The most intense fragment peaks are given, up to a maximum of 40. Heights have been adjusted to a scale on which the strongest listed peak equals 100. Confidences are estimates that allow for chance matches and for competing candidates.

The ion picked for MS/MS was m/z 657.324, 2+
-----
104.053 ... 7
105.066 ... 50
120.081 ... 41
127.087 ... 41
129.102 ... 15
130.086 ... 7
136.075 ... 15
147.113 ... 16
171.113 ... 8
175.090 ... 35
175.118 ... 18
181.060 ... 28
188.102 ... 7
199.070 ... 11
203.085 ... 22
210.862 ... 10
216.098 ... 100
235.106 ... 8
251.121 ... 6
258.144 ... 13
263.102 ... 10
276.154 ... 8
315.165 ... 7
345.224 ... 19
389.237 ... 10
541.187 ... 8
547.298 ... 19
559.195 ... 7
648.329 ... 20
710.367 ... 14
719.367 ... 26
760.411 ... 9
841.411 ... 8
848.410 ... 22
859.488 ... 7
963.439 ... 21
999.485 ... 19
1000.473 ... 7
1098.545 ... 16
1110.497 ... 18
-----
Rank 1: SQVGTMYGTLQ(+0.98)K
Conf.: very high
Chemical formula: C56H92N14O20S | Calculated mass: 1312.6333 Da | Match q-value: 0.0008 | Precursor neutral mass: 1312.633 Da | Order taken from the database: S1-Q2, G4-T5, G8-T9
Fragment matches:
* 216.098 = b2
* 999.485 = y9
* 547.298 = y5
* 147.113 = y1
* 1098.545 = y10
* 129.102 = y1-H2O
* 136.075 = Y immonium
* 710.367 = y6
* 258.144 = y2-H2O
* 199.070 = b2-NH3
* 389.237 = y3
* 841.411 = y7
* 276.154 = y2
* 130.086 = y1-NH3
* 315.165 = b3
* 104.053 = M immonium
* 188.102 = a2

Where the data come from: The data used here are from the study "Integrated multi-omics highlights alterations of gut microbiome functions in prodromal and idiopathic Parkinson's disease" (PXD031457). Sample conditions: organism: human gut metagenome; material: feces. The proteins underwent trypsin digestion. Spectrometer: Q Exactive HF.